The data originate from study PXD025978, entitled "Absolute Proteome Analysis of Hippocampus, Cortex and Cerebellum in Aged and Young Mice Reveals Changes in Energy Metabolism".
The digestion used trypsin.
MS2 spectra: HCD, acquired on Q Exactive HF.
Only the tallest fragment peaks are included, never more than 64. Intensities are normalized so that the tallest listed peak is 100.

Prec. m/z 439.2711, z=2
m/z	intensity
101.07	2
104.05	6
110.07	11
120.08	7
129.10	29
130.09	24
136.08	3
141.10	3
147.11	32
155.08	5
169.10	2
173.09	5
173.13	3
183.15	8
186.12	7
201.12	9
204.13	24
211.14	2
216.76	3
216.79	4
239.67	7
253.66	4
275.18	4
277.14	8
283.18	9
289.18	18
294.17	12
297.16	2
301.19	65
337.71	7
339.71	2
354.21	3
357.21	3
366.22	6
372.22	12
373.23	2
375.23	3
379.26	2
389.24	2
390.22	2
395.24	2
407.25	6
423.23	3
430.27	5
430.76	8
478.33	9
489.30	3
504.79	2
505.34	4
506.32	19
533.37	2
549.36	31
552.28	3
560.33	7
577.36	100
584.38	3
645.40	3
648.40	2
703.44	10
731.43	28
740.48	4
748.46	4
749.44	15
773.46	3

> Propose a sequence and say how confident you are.
HRIVAPGK
Assignment confidence: secure, 99%

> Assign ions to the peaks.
[(110.07, "imm(H)"), (129.10, "y1-H2O"), (130.09, "y1-NH3"), (141.10, "int. AP-CO"), (147.11, "y1"), (155.08, "int. PG"), (169.10, "int. AP"), (186.12, "y2-H2O"), (204.13, "y2"), (253.66, "b4++"), (277.14, "b2-NH3"), (283.18, "y3-H2O"), (289.18, "b5++"), (294.17, "b2"), (301.19, "y3"), (337.71, "b6++"), (354.21, "y4-H2O"), (357.21, "b7-H2O++"), (366.22, "b7++"), (372.22, "y4"), (379.26, "a3"), (389.24, "b3-H2O"), (390.22, "b3-NH3"), (407.25, "b3"), (430.27, "prec-H2O++"), (430.76, "prec-NH3++"), (478.33, "a4"), (489.30, "b4-NH3"), (506.32, "b4"), (549.36, "a5"), (560.33, "b5-NH3"), (577.36, "b5"), (584.38, "y6"), (703.44, "a7"), (731.43, "b7"), (740.48, "y7")]